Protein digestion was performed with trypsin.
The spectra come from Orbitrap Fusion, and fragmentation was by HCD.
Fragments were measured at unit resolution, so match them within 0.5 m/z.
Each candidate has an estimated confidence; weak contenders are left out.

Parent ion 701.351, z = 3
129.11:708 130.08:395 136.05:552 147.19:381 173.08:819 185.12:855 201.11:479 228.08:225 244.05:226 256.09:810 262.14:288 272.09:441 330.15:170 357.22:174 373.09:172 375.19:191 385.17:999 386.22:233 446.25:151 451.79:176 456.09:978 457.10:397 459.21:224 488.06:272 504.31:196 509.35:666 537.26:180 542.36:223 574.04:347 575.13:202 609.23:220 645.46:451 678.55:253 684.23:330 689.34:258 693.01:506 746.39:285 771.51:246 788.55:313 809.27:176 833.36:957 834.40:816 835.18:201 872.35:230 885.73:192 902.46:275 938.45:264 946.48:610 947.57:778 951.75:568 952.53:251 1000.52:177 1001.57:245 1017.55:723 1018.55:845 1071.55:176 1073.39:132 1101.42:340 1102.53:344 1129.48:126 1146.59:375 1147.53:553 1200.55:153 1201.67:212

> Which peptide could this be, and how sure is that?
#1 TVSSRYDEYVNVKDLADK, 99%

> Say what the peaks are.
147.19: y1 | 262.14: y2 | 446.25: y4 | 689.34: y6 | 788.55: y7 | 902.46: y8 | 451.79: y8++ | 1001.57: y9 | 951.75: y16++ | 201.11: b2 | 375.19: b4 | 809.27: b7 | 938.45: b8 | 1101.42: b9 | 1200.55: b10 | 885.73: b15++ | 129.11: y1-H2O | 244.05: y2-H2O | 357.22: b4-H2O | 542.36: b9-H2O++ | 173.08: a2 | 771.51: b13++ or y7-NH3 | 136.05: imm Y

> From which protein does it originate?
Programmed cell death 6-interacting protein (pdcd6ip, Q9W6C5), residues 285 to 302; it is shared, with other genes numbering 1.

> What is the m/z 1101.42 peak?
m/z 1101.42 corresponds to b9, i.e. the first 9 residues (TVSSRYDEY), charge 1+.

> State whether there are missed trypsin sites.
The missed-cleavage count is 2, with no cut after R5 and K13.

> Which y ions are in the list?
y1, y2, y4, y6, y7, y8, y9 and y16.